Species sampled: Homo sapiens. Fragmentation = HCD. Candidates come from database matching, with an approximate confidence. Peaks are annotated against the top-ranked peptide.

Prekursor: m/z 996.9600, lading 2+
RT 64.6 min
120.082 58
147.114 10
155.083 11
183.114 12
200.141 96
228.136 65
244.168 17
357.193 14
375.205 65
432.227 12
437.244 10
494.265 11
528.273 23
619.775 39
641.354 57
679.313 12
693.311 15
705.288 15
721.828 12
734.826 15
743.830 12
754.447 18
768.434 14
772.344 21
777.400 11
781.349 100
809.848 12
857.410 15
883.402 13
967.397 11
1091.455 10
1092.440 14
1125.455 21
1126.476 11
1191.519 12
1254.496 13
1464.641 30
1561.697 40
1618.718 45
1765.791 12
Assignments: 120.082 = imm(F); 155.083 = internal-GP; 200.141 = a2; 228.136 = b2; 357.193 = b3-H2O; 375.205 = b3; 432.227 = b4; 437.244 = internal-PPLE; 705.288 = y6; 772.344 = y14-H2O 2+; 781.349 = y14 2+; 809.848 = y15 2+; 883.402 = y16 2+; 967.397 = y8; 1125.455 = y10; 1254.496 = y11; 1464.641 = y13; 1561.697 = y14; 1618.718 = y15; 1765.791 = y16
Rank 1: NLFGPPLESAFDHEDFTG
ID confidence: 90%
Monoisotopic mass: 1991.8901 Da | Precursor error: +7.7 ppm | Matched intensity: 66% | Source protein: F-BAR domain only protein 1 (FCHO1, O14526) | Taxon: Homo sapiens | Precursor neutral mass: 1991.905 Da | Order not fixed by the main ion series: N1-L2, P6-L7, S9-A10, F11-D12, H13-G18